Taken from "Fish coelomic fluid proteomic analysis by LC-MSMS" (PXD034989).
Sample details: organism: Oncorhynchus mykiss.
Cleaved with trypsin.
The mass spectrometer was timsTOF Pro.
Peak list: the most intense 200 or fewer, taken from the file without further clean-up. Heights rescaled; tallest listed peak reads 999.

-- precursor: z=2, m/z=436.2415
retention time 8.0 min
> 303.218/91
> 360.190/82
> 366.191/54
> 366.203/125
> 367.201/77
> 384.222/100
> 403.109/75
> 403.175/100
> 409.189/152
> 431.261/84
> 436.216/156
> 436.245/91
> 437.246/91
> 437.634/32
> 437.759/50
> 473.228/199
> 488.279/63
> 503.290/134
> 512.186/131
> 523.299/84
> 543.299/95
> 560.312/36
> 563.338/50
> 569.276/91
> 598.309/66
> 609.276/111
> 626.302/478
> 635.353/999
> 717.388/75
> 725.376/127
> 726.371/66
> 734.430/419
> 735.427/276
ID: HVFGQGVK
Conf.: 98%
Bonds covered: 7 of 7
Stretches of unproven order: none
What each peak is:
m/z 635.353: y6
m/z 626.302: b6
m/z 734.430: y7
m/z 735.427: y7 13C
m/z 725.376: b7
m/z 609.276: b6-NH3
m/z 436.245: p^2+
m/z 569.276: b5
m/z 431.261: y4
m/z 717.388: y7-NH3
m/z 598.309: a6
m/z 488.279: y5
m/z 366.191: b3-H2O